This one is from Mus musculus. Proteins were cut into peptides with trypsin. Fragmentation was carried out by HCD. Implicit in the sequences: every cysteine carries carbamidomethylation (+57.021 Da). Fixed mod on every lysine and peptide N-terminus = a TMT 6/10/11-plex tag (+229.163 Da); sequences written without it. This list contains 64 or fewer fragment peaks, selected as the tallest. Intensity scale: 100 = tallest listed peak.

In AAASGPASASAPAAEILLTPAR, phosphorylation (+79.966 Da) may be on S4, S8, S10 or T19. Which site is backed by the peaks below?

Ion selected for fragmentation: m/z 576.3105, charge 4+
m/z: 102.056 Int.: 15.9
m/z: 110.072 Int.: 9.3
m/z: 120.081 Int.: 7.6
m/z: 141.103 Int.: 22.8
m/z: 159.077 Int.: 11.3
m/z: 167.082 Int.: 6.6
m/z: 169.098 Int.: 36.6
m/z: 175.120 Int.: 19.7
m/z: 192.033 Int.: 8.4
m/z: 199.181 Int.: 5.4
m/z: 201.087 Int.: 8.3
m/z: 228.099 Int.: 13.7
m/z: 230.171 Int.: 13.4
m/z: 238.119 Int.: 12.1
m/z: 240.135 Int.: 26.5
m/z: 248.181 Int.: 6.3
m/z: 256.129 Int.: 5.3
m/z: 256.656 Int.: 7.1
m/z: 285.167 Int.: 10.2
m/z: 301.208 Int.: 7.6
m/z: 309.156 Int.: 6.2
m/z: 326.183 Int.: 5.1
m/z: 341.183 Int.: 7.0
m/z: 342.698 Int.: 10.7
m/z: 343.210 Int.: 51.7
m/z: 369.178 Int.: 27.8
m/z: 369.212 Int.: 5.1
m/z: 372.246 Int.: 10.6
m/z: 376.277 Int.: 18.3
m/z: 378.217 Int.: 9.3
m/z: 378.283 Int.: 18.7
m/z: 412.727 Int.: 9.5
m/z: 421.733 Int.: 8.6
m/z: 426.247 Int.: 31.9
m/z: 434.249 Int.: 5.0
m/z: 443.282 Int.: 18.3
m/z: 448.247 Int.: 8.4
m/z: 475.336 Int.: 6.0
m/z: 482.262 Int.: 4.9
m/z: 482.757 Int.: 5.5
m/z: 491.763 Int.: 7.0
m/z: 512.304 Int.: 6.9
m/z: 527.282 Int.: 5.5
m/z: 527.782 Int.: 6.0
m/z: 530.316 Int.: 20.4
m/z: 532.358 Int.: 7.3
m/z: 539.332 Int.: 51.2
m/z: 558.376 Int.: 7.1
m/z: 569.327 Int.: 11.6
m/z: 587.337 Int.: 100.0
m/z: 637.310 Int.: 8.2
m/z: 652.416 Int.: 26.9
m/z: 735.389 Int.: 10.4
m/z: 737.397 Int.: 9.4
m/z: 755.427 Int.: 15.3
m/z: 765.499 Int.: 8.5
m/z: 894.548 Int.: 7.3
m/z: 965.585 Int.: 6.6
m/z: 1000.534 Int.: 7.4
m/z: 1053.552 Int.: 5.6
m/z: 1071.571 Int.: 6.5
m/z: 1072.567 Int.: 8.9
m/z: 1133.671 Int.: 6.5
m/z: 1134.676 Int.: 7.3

Modification site T19, peptide AAASGPASASAPAAEILLT(ph)PAR. The ions y5 at 637.310, b10 at 1000.534 and b11 at 1071.571 fit T19 and not S10. The ions y5 at 637.310, b10 at 1000.534 and b11 at 1071.571 fit T19 and not S8. b4 at 530.316, b5 at 587.337 and b7 at 755.427: consistent with T19, not with S4.

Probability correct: 99%
Peak annotations: 587.337 (b5) | 343.210 (y3) | 539.332 (y5-H3PO4) | 169.098 (PA internal) | 426.247 (y4-H3PO4) | 369.178 (PAAE internal) | 652.416 (y6-H3PO4) | 240.135 (APA internal) | 141.103 (PA-CO internal) | 530.316 (b4) | 175.120 (y1) | 443.282 (b3) | 102.056 (imm. E) | 755.427 (b7) | 230.171 (intact tag) | 238.119 (PAS-H2O internal) | 569.327 (b5-H2O) | 159.077 (AS internal) | 372.246 (b2) | 765.499 (y7-H3PO4) | 201.087 (AE internal) | 637.310 (y5) | 301.208 (b1) | 1000.534 (b10) | 1134.676 (y11-H3PO4 isotope) | 894.548 (y8-H3PO4) | 512.304 (b4-H2O) | 965.585 (y9-H3PO4) | 1071.571 (b11) | 1133.671 (y11-H3PO4) | 1053.552 (b11-H2O) | 256.129 (PAS internal) | 326.183 (y3-NH3) | 482.262 (PAAEI internal)